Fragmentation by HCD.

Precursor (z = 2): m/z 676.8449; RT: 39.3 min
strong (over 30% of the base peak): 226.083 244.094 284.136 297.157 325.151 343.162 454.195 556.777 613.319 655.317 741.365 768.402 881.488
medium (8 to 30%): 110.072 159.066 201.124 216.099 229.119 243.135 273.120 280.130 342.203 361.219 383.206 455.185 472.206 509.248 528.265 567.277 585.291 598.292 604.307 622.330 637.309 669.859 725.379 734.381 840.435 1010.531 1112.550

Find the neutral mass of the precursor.
A neutral mass of 1351.675 Da follows from (m/z − 1.00728) × 2.

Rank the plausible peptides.
ENVELLGSQVHQ
Match probability: 99%

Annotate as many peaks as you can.
m/z 284.136: y2
m/z 383.206: y3
m/z 598.292: y5
m/z 655.317: y6
m/z 768.402: y7
m/z 881.488: y8
m/z 1010.531: y9
m/z 244.094: b2
m/z 343.162: b3
m/z 472.206: b4
m/z 585.291: b5
m/z 637.309: y6-H2O
m/z 226.083: b2-H2O
m/z 325.151: b3-H2O
m/z 454.195: b4-H2O
m/z 567.277: b5-H2O
m/z 216.099: a2
m/z 201.124: int(VE-CO)
m/z 229.119: int(VE)
m/z 243.135: int(EL)
m/z 273.120: int(GSQ)
m/z 342.203: int(VEL)
m/z 110.072: imm. H

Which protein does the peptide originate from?
Transmembrane protein 44 (TMEM44, Q2T9K0), residues 452 to 463.

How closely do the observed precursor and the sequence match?
Using the theoretical m/z of 676.8439, one obtains an error of +1.5 ppm.